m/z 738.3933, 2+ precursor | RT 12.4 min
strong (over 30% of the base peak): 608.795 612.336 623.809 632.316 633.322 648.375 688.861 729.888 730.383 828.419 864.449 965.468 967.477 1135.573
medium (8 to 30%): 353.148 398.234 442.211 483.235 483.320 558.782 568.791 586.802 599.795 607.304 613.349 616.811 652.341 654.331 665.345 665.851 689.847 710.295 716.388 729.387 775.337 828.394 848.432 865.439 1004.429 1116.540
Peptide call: VIQGIHTDHNTLK
Reliability: 0.99
Other possibilities: none
PTMs: none | Molecular formula: C64H106N20O20 | Precursor error: -11.6 ppm | Matched intensity: 64% | Cleavages seen: 9 of 12 | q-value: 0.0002 | Specificity: one end was not made by the enzyme | Residues whose order the peaks leave open: T7-D8, H9-T11
Fragment matches:
- 623.809: y11-NH3^2+
- 965.468: y8
- 828.419: y7
- 730.383: precursor-NH3^2+ iso1
- 688.861: y12^2+
- 632.316: y11^2+
- 612.336: y5
- 608.795: b11^2+
- 729.888: precursor-NH3^2+
- 864.449: b8
- 1135.573: y10
- 648.375: b6
- 398.234: b4
- 483.235: y8^2+
- 729.387: precursor-H2O^2+
- 599.795: b11-H2O^2+
- 665.851: b12^2+ iso1
- 665.345: b12^2+

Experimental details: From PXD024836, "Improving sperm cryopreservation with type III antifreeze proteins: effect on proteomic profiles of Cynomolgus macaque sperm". Recorded for this sample: organism: Macaca fascicularis; material: sperm. Digestion: trypsin. Spectrometer: timsTOF Pro.